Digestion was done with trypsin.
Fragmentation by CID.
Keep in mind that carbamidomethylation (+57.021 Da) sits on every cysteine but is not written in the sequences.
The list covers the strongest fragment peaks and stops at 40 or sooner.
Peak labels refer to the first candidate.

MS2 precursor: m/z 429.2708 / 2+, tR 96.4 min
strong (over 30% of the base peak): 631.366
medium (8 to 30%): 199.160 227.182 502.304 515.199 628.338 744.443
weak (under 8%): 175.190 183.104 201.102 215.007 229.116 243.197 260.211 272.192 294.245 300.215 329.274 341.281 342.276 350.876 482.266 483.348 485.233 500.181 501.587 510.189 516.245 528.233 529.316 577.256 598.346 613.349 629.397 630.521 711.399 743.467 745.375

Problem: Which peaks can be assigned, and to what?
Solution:
- b2, 227.182
- y4, 502.304
- b5, 598.346
- y5-H2O, 613.349
- y5, 631.366
- y6, 744.443

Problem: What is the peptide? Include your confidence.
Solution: ILEIELK
ID confidence: 0.98